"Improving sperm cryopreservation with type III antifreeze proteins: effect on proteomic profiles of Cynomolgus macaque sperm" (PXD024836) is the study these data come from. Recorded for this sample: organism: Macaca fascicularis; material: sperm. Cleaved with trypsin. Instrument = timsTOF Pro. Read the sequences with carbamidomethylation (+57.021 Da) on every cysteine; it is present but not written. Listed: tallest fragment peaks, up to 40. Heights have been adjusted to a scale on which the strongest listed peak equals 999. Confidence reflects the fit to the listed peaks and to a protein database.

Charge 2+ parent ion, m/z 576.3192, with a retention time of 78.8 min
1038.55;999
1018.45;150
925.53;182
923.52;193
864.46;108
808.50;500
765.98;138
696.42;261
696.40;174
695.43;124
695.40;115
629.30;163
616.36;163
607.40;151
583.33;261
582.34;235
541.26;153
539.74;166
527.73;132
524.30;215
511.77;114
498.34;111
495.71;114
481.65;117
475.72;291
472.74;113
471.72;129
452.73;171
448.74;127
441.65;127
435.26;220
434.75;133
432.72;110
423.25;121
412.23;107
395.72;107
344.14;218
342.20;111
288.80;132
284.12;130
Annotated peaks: 435.26 = y3 +LFR, 582.34 = y4 +F, 695.43 = y5 +L, 808.50 = y6 +I, 923.52 = y7 +D, 1038.55 = y8 +N[Deamidated], 344.14 = b3 +IN[Deamidated]D, 342.20 = DIL internal
Peptide: IN[Deamidated]DILFLFR [0.99]
Elemental formula: C56H86N12O14; Precursor error: -12.8 ppm; Intensity explained: 35%; Residues whose order the peaks leave open: L7-R9